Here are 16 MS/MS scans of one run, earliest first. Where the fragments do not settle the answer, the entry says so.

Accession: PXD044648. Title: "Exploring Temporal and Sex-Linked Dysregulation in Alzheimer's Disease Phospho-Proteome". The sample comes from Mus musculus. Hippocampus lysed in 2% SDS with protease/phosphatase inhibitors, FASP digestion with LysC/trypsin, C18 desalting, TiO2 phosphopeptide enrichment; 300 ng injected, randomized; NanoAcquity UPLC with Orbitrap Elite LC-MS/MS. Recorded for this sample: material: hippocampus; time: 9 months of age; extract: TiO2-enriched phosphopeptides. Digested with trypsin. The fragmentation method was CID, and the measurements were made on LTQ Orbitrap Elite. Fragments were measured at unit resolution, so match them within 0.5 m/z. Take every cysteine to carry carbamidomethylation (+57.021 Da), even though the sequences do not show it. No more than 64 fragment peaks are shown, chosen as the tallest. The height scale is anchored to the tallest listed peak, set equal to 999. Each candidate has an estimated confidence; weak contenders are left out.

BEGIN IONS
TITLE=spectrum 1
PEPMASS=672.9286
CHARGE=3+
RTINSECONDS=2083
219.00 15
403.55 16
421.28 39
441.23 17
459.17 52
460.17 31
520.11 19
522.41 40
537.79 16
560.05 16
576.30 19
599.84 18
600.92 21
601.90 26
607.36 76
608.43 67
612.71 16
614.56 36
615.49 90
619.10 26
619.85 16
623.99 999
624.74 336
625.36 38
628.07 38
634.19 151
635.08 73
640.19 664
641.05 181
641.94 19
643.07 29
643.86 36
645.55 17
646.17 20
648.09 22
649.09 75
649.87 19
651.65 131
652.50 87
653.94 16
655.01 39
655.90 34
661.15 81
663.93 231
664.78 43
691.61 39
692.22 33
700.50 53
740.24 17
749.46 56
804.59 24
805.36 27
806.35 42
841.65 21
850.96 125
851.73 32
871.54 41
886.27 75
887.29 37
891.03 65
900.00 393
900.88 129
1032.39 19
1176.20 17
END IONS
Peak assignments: b13-H3PO4++ 634.19; parent-H3PO4+++ 640.19; y13-H3PO4++ 643.07; y14-H3PO4++ 700.50; y14++ 749.46; y8 841.65; y17-H3PO4++ 850.96; y16++ 871.54; y17++ 900.00
Peptide matches:
  AM(ox)GDEDS(ph)GDSDTSPKPSPK: 85%
  AM(ox)GDEDSGDS(ph)DTSPKPSPK: 10%
Same sequence; the site is what is uncertain.

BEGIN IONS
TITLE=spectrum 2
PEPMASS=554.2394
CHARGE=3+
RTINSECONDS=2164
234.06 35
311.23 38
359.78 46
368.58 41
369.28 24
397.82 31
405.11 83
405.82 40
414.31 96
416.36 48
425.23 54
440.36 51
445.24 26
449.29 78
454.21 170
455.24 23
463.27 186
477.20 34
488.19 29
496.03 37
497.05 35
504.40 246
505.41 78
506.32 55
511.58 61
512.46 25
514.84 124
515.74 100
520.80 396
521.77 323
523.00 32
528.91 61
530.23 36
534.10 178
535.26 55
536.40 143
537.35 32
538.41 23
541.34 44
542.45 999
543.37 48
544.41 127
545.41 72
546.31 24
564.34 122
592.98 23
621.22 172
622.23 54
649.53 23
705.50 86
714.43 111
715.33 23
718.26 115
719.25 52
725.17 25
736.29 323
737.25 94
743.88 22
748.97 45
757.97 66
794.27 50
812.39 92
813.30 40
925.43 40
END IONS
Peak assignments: y2 234.06; b9-H3PO4++ 414.31; y8++ 425.23; b9-H2O++ 454.21; b9++ 463.27; y4 477.20; b10++ 520.80; y5 534.10; y5 M+1 535.26; b11++ 564.34; y6 621.22; y6 M+1 622.23; b14-H2O++ 705.50; b14++ or y14-H2O++ 714.43; y7-H2O or y15-H3PO4++ 718.26; b7 725.17; y7 736.29; y7 M+1 737.25; b8 812.39; b8 M+1 813.30; b9 925.43
Peptide matches:
  KSS(ph)PSTGSLDSGNESK: 60%
  KS(ph)SPSTGSLDSGNESK: 15%
  KSSPS(ph)TGSLDSGNESK: 15%
  KSSPST(ph)GSLDSGNESK: 5%
Same sequence; the site is what is uncertain.

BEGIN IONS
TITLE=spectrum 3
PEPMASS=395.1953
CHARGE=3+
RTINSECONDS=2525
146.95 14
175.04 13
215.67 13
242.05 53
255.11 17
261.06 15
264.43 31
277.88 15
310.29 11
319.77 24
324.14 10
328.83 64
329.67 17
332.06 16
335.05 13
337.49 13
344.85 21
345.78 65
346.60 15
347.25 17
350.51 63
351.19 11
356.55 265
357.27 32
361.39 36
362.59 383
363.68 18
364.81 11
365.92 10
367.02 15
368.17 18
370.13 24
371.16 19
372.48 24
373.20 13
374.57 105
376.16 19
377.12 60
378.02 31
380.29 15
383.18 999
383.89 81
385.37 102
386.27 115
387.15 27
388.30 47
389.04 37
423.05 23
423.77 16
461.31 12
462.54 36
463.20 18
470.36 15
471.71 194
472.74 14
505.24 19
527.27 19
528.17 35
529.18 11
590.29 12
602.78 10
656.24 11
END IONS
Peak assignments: b2 242.05; b6++ 328.83; parent-H3PO4+++ 362.59; y7-H3PO4++ 374.57; y8++ 471.71
Peptide matches:
  KLPTSES(ph)SVR: 90%
  KLPTSESS(ph)VR: 5%
Same sequence; the site is what is uncertain.

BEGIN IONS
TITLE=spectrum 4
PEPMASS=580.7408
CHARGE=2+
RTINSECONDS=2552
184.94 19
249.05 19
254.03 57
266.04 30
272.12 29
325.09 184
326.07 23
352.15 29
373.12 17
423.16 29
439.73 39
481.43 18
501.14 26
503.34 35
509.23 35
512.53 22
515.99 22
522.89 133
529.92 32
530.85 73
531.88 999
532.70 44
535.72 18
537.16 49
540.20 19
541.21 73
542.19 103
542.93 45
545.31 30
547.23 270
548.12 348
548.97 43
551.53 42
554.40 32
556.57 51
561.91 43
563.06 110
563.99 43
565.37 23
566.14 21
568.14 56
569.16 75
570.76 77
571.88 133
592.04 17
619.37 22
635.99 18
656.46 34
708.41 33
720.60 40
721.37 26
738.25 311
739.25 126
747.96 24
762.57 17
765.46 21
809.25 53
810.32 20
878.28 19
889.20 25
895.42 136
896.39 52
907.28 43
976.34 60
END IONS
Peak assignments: b3-H3PO4 254.03; b4-H3PO4 325.09; b3 352.15; y3 373.12; b4 423.16; parent-H3PO4++ 531.88; y4 540.20; parent-H2O++ 571.88; y6 738.25; y6 M+1 739.25; y7 809.25; y7 M+1 810.32; y8-H3PO4 878.28; y8 976.34
Peptide matches:
  AIS(ph)APTS(ph)PTR: 90%
  AIS(ph)APTSPT(ph)R: 5%
Same sequence; the site is what is uncertain.

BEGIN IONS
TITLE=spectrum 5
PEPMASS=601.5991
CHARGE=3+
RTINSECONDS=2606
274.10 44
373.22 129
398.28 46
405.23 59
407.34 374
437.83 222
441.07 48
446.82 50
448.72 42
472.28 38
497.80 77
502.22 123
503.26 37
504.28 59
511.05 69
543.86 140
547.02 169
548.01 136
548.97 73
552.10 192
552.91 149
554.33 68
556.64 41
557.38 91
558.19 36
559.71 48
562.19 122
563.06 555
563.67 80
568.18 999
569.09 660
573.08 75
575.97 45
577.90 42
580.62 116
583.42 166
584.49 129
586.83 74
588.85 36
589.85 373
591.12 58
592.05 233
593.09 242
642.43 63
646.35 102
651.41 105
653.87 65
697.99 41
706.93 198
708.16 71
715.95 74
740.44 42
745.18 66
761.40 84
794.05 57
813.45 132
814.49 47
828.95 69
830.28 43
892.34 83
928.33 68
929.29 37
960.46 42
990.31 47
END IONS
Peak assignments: y3 373.22; b7++ 405.23; y7++ 407.34; b8-H3PO4++ 446.82; y8-H3PO4++ 448.72; y8++ 497.80; y4 502.22; y4 M+1 503.26; b10-H3PO4++ 552.10; b5-NH3 562.19; b11++ 651.41; b12-H2O++ 706.93; y7 813.45; y7 M+1 814.49; b14++ 828.95; b8-H3PO4 892.34; b8 990.31
Peptide matches:
  HTEPNETT(ph)PLTEPEK: 95%

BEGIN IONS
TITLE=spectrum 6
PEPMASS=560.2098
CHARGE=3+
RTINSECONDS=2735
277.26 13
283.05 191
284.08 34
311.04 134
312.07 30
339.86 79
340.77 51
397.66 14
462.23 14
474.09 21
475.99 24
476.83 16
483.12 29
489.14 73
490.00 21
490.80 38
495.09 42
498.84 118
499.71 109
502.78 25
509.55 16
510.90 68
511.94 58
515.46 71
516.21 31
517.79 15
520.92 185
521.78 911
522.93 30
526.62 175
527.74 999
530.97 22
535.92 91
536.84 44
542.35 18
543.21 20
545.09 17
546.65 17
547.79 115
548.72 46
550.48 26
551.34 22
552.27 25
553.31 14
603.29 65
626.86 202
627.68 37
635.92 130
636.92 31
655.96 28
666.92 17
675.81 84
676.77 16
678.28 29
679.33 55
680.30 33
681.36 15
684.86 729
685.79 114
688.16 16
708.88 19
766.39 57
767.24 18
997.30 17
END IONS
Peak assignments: a2 283.05; b2 311.04; b3 474.09; y10-H3PO4++ 510.90; y9++ 516.21; parent-H3PO4+++ 527.74; y12-H3PO4++ 635.92; y12-H2O++ 675.81; y12++ 684.86; y13++ 766.39
Peptide matches:
  FYYSSGS(ph)SS(ph)PTHAK: 30%
  FYYSS(ph)GSSS(ph)PTHAK: 25%
  FYYSSGSS(ph)S(ph)PTHAK: 15%
  FYYS(ph)SGSSS(ph)PTHAK: 10%
Same sequence; the site is what is uncertain.

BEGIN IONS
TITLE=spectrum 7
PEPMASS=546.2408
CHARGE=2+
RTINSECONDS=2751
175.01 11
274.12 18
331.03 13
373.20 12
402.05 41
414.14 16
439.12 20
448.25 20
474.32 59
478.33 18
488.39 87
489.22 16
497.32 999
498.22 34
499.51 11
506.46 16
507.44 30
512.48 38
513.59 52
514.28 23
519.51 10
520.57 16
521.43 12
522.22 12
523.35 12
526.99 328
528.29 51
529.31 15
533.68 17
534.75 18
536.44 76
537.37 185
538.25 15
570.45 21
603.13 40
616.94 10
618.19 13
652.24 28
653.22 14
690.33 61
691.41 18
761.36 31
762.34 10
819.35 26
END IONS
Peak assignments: b3 402.05; y4 474.32; parent-H3PO4++ 497.32; parent-H2O++ 537.37; y6 690.33; y6 M+1 691.41; y7 761.36; y7 M+1 762.34; b8-H3PO4 819.35
Peptide matches:
  S(ph)YASETVVR: 95%

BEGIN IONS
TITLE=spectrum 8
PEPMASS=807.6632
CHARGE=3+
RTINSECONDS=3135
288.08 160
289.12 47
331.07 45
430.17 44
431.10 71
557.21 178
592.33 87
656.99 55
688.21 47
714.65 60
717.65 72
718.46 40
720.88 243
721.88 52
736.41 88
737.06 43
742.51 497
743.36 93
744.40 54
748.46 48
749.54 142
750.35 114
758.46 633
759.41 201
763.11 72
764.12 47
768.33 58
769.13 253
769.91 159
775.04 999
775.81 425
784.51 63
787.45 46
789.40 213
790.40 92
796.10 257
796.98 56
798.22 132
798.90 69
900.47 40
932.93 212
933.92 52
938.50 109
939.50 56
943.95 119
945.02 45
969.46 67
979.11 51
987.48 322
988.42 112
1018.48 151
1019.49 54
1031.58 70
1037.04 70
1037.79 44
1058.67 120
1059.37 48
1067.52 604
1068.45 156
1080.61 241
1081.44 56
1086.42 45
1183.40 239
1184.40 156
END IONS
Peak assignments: y2 288.08; b3-H2O 331.07; b4-H2O 430.17; b4-NH3 431.10; y5 557.21; y12++ 717.65; y19+++ 720.88; b7-NH3 768.33; parent-H3PO4+++ 775.04; y8-H3PO4 or b14-H3PO4++ 798.22; y15++ 900.47; b16++ 932.93; y17-H3PO4++ 938.50; y16++ 943.95; y17++ 987.48; b19-H3PO4++ 1018.48; y19-H3PO4++ 1031.58; y18++ 1037.04; b19++ 1067.52; y19++ 1080.61
Peptide matches:
  FNSVSSYSDS(ph)RKSS(ph)GDGPDLR: 60%
  FNSVSSYSDSRKS(ph)S(ph)GDGPDLR: 25%
  FNSVSSYSDS(ph)RKS(ph)SGDGPDLR: 10%
Same sequence; the site is what is uncertain.

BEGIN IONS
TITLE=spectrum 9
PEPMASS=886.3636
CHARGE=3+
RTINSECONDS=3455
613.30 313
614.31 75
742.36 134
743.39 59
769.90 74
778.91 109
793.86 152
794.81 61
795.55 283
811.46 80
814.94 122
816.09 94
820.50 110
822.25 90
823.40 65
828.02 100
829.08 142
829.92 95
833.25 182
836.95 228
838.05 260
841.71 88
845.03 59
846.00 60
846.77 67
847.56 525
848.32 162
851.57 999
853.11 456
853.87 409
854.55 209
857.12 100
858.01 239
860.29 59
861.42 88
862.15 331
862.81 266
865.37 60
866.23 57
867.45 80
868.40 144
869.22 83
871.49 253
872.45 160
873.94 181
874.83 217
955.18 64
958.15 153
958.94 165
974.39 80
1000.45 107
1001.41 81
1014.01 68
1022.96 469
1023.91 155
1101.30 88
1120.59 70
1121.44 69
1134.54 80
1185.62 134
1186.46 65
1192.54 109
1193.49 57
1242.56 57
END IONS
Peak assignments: y5 613.30; y5 M+1 614.31; y6 742.36; y6 M+1 743.39; b12-H2O++ 769.90; b12++ 778.91; b14-H3PO4++ 845.03; y7 871.49; y7 M+1 872.45; y16-H3PO4++ 955.18; y8 1000.45; y8 M+1 1001.41; b16-H2O++ 1014.01; b16++ 1022.96; b19++ 1185.62
Peptide matches:
  YHHVNS(ph)YDEDDTTEEEPVEIR: 50%
  YHHVNSY(ph)DEDDTTEEEPVEIR: 25%
  YHHVNSYDEDDT(ph)TEEEPVEIR: 15%
  Y(ph)HHVNSYDEDDTTEEEPVEIR: 10%
Same sequence; the site is what is uncertain.

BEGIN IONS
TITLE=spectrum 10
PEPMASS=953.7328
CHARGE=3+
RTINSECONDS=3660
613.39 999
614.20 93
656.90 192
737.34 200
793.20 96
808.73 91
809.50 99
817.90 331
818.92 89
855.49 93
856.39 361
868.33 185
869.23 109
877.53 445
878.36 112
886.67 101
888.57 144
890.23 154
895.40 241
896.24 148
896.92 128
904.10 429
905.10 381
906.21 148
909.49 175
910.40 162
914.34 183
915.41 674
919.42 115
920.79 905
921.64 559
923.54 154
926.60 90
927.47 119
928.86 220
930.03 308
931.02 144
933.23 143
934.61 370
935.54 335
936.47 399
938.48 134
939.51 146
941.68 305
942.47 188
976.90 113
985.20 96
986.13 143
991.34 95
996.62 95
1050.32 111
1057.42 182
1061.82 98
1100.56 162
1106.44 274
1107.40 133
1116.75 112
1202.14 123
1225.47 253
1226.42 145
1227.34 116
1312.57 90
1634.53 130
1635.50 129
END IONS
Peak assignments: y11++ 613.39; y12++ 656.90; y7 737.34; b16++ 817.90; y8 868.33; y8 M+1 869.23; y16++ 877.53; b9 890.23; parent-H3PO4+++ 920.79; y17++ 934.61; y18-H3PO4++ 936.47; b10 991.34; b19++ 996.62; y19++ 1050.32; b20++ 1061.82; y20++ 1100.56; b11 1106.44; b11 M+1 1107.40; y11 1225.47; y11 M+1 1226.42; y12 1312.57; b16 1634.53; b16 M+1 1635.50
Peptide matches:
  GGSLGCQTETDPDTQSPPYMGATS(ph)PPK: 75%
  GGSLGCQTETDPDTQSPPYMGAT(ph)SPPK: 10%
Same sequence; the site is what is uncertain.

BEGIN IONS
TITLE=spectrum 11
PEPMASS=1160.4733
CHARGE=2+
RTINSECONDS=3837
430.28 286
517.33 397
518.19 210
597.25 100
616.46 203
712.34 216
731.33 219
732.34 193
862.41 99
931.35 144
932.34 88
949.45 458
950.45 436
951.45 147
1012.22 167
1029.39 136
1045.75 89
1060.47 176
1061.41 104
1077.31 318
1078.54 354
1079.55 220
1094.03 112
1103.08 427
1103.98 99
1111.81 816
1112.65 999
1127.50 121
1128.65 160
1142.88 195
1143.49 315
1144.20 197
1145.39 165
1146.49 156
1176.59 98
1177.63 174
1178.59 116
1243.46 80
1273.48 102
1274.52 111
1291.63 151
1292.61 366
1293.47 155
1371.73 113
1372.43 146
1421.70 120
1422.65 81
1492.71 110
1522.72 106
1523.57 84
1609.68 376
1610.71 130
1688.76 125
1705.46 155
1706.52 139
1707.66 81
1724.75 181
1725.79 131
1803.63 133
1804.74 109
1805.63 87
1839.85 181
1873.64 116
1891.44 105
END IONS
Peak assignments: y4 430.28; y5 517.33; b5 597.25; y6 616.46; b6 712.34; y7 731.33; y8 862.41; b9-H3PO4 931.35; b9-H3PO4 M+1 932.34; y9 949.45; b9-NH3 1012.22; b9 1029.39; y10 1077.31; parent-H3PO4++ 1111.81; b10 1144.20; y11 1176.59; b11 1243.46; b12-H3PO4 1273.48; y12-NH3 1274.52; y12 1291.63; b16 1803.63; b16 M+1 1804.74; b17-NH3 1873.64
Peptide matches:
  SNS(ph)LDDSTEDVQSMDVSPVSK: 60%
  S(ph)NSLDDSTEDVQSMDVSPVSK: 30%
Same sequence; the site is what is uncertain.

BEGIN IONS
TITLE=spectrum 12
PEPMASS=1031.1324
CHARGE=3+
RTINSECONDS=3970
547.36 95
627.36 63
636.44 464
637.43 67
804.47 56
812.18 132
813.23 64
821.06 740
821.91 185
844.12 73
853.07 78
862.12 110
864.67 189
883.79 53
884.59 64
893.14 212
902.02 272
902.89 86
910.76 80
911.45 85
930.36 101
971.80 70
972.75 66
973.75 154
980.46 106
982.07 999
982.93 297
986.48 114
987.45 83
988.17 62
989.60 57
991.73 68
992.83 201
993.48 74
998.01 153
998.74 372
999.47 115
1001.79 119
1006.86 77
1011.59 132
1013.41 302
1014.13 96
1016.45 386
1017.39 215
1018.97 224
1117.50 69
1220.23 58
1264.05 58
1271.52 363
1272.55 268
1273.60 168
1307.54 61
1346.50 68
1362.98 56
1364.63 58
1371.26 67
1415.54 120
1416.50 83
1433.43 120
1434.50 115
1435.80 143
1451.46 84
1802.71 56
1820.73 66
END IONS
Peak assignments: y5 547.36; y12++ 636.44; y7 804.47; y16++ 821.06; b17-H3PO4++ 862.12; y17++ 864.67; y18++ 893.14; b17-H2O++ 902.02; b18-H3PO4++ or b17++ 910.76; b8 930.36; y20++ 998.01; parent-H3PO4+++ 998.74; b9-H3PO4 or y9-NH3 999.47; y9 1016.45; y9 M+1 1017.39; y10 1117.50; b24-H2O++ 1264.05; y12 1271.52; y12 M+1 1272.55; b11 1307.54; b12-H2O 1346.50; b12 1364.63; b26++ 1371.26; b27-H2O++ 1435.80; b13 1451.46; b17-H2O 1802.71; b17 1820.73
Peptide matches:
  EESLAREDS(ph)PLGSPGSQPGTPDEQPVFGK: 80%
  EES(ph)LAREDSPLGSPGSQPGTPDEQPVFGK: 10%
Same sequence; the site is what is uncertain.

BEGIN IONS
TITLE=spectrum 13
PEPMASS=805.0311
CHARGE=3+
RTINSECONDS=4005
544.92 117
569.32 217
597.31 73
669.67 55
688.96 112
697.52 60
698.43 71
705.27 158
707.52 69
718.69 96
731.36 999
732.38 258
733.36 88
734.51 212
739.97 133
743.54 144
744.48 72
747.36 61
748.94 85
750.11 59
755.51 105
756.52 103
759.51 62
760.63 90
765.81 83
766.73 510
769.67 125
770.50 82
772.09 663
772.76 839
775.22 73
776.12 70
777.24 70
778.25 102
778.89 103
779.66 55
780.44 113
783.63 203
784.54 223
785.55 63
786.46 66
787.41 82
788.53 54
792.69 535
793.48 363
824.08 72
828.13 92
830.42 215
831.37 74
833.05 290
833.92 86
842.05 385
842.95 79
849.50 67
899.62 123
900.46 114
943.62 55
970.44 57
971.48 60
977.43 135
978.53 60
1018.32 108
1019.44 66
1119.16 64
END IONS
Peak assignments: b13-H3PO4++ 669.67; b13++ 718.69; y7 731.36; y7 M+1 732.38; b14-H3PO4++ 743.54; parent-H3PO4+++ 772.76; b7 777.24; b14++ or b15-H3PO4++ 792.69; y8 830.42; y8 M+1 831.37; b15-H2O++ 833.05; b15++ 842.05; y9 977.43; y9 M+1 978.53
Peptide matches:
  VKAS(ph)PITNDGEDEFVPSDGLDK: 85%
  VKASPIT(ph)NDGEDEFVPSDGLDK: 5%
Same sequence; the site is what is uncertain.

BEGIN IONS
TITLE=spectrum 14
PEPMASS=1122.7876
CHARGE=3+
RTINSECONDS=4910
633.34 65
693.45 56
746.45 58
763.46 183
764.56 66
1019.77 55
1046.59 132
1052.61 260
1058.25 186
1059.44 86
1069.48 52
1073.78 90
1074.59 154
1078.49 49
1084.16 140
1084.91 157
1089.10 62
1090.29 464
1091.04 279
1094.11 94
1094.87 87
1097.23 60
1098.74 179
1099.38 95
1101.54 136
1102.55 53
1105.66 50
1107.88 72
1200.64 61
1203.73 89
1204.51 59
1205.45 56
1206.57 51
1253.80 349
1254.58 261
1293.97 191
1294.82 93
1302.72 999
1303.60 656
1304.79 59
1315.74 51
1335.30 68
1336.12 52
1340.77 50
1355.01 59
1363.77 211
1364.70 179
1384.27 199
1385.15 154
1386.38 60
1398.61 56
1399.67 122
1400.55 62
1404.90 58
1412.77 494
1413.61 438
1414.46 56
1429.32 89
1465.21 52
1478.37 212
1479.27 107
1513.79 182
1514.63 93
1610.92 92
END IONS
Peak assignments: y11++ 693.45; b7-NH3 746.45; b7 763.46; b7 M+1 764.56; b20-H3PO4++ 1069.48; parent-H3PO4+++ 1090.29; y18++ 1101.54; y10-H3PO4 1200.64; y20++ 1203.73; y21++ or y22-H3PO4++ 1253.80; y22++ 1302.72; y23-H3PO4++ 1335.30; y24-H3PO4++ 1363.77; y23++ 1384.27; y24++ 1412.77; y25-H3PO4++ 1429.32; b27-H3PO4++ or y25++ 1478.37; y26++ 1513.79; b28++ 1610.92
Peptide matches:
  VLQAMGYPTGFDADIECISS(ph)DEKSDNES(ph)K: 20%
  VLQAMGYPTGFDADIECIS(ph)SDEKSDNES(ph)K: 20%
  VLQAMGYPTGFDADIECISSDEKS(ph)DNES(ph)K: 20%
  VLQAMGYPTGFDADIECISS(ph)DEKS(ph)DNESK: 15%
Same sequence; the site is what is uncertain.

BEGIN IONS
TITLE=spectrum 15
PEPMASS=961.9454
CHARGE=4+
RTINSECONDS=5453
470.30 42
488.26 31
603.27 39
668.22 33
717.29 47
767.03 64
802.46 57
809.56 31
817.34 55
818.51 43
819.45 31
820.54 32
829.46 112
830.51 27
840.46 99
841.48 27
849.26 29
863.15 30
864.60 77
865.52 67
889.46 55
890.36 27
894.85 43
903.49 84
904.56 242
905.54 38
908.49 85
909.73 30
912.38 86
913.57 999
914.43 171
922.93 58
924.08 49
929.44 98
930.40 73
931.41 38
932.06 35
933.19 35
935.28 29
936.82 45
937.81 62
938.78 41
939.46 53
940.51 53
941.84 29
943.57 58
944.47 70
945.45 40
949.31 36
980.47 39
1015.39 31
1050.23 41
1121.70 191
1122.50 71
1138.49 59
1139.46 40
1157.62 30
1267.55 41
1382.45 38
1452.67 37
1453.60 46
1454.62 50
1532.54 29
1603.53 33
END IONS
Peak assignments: y16++ 829.46; y18++ 908.49; b20++ 1015.39; y22++ 1121.70; b15 1532.54; b16 1603.53
Peptide matches:
  LAS(ph)PSGS(ph)TSSGLEVVAPEVTSAPVSGPGILDDSATICR: 10%
  LAS(ph)PS(ph)GSTSSGLEVVAPEVTSAPVSGPGILDDSATICR: 10%
  LAS(ph)PSGSTS(ph)SGLEVVAPEVTSAPVSGPGILDDSATICR: 10%
  LAS(ph)PSGSTSS(ph)GLEVVAPEVTSAPVSGPGILDDSATICR: 5%
Same sequence; the site is what is uncertain.

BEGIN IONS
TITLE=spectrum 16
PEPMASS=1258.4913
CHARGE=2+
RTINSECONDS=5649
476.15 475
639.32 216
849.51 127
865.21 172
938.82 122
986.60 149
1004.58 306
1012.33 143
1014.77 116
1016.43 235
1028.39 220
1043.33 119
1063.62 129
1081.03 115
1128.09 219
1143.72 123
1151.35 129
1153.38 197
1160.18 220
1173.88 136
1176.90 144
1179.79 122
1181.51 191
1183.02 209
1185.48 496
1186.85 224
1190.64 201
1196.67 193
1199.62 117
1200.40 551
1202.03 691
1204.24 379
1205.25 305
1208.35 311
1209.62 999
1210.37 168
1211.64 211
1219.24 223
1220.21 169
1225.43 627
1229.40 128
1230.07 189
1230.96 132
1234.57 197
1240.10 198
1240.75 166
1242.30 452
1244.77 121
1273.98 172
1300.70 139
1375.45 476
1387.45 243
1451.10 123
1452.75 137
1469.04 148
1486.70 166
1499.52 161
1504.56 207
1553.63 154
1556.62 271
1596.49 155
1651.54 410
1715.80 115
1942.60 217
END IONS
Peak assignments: y4 476.15; y5 639.32; y7 849.51; b8 865.21; b9 1012.33; y16++ 1014.77; y8 1016.43; b10-H3PO4 1043.33; y18-H3PO4++ 1081.03; y20++ 1202.03; parent-H3PO4++ 1209.62; y11 1375.45; y12 1504.56; y13-H3PO4 1553.63; y13 1651.54; b17-H3PO4 1942.60
Peptide matches:
  (ac)-ASGDDS(ph)PIFEDDES(ph)PLYSLEK: 98%